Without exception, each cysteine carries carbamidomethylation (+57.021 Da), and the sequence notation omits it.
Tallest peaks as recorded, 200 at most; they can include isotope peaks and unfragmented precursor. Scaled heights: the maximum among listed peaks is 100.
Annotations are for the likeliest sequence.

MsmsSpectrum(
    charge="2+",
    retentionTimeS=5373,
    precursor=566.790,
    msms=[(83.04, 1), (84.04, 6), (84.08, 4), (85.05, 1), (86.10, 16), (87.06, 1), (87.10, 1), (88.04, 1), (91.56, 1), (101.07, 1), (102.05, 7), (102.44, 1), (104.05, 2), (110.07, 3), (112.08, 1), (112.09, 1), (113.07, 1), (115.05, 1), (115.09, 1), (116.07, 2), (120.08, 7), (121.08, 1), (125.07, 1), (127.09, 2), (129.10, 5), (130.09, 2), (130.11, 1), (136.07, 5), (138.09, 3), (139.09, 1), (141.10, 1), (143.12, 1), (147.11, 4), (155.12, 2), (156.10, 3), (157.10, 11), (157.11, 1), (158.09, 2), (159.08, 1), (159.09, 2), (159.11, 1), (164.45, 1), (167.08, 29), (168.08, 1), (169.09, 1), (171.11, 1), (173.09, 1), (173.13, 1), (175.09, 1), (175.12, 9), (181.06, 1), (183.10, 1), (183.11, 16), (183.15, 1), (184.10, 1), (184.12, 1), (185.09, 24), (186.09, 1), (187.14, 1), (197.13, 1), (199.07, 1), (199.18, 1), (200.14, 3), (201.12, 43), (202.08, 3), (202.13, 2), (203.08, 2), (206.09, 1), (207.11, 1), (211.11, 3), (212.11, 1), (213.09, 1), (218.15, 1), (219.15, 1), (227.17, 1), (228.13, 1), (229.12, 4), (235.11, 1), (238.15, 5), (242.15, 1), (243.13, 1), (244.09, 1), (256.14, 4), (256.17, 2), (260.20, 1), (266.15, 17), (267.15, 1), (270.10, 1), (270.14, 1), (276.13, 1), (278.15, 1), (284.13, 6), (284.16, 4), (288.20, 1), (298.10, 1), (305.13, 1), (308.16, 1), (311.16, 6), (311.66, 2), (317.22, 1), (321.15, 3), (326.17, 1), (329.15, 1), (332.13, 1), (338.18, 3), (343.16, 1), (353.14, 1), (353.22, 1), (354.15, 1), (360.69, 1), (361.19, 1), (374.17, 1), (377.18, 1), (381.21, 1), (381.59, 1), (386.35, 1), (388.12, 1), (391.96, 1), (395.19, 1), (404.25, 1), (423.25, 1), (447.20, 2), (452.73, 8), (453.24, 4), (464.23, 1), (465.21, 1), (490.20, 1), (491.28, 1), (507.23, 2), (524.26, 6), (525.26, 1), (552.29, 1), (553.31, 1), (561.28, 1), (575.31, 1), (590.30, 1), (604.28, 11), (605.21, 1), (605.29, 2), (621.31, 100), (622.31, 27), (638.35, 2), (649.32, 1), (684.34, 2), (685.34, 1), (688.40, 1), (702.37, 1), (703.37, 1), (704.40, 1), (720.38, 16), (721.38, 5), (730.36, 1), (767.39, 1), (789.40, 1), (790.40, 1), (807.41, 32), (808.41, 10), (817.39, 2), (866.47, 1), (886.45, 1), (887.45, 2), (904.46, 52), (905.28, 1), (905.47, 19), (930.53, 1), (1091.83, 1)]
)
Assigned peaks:
| m/z | ion |
|---|---|
| 621.31 | y(4) |
| 904.46 | y(7) |
| 201.12 | a(2) |
| 807.41 | y(6) |
| 167.08 | int(PS-H2O) |
| 622.31 | y(4) isotope |
| 185.09 | int(PS) |
| 905.47 | y(7) isotope |
| 266.15 | int(VPS-H2O) |
| 720.38 | y(5) |
| 157.10 | int(PS-CO) |
| 604.28 | y(4)-NH3 |
| 808.41 | y(6) isotope |
| 175.12 | y(1) |
| 452.73 | y(7)++ |
| 102.05 | a(1) |
| 524.26 | y(3) |
| 84.04 | imm E-H2O |
| 311.16 | y(4)++ |
| 721.38 | y(5) isotope |
| 136.07 | imm Y |
| 284.16 | int(VPS) |
| 229.12 | b(2) |
| 453.24 | y(7)++ isotope |
| 211.11 | b(2)-H2O |
| 321.15 | y(2)-NH3 |
| 338.18 | y(2) |
| 507.23 | y(3)-NH3 |
| 447.20 | int(PWY) |
| 311.66 | y(4)++ isotope |
| 202.13 | a(2) isotope |
| 605.29 | y(4)-NH3 isotope |
| 158.09 | y(1)-NH3 |
| 159.09 | imm W |
| 360.69 | y(5)++ |
| 267.15 | int(VPS-H2O) isotope |
| 168.08 | int(PS-H2O) isotope |
| 886.45 | y(7)-H2O |
| 186.09 | int(PS) isotope |
| 789.40 | y(6)-H2O |
| 157.11 | y(1)-H2O |
| 525.26 | y(3) isotope |
| 326.17 | b(3) |
| 112.09 | imm R-NH3 |
| 308.16 | b(3)-H2O |
| 197.13 | int(VP) |
| 381.21 | int(PSVP) |
| 730.36 | int(PSVPWY) |
| 395.19 | b(4)-H2O |
| 212.11 | b(2)-H2O isotope |
| 85.05 | imm E-H2O isotope |
What it could be:
1. EVPSVPWYR (0.99)
Modified residues: none | Monoisotopic mass: 1131.5713 Da | Intensity explained: 76% | Precursor neutral mass: 1131.565 Da | Stretches of unproven order: E1-V2

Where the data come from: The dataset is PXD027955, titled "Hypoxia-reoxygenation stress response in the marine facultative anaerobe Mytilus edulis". Sample from Mytilus edulis. Sample conditions: material: digestive gland mitochondria; extract: phosphoprotein enrichment; treatment: hypoxia-reoxygenation (10 min anoxia, 15 min reoxygenation). Proteins were proteolysed with trypsin. The mass spectrometer used for acquisition was Q Exactive.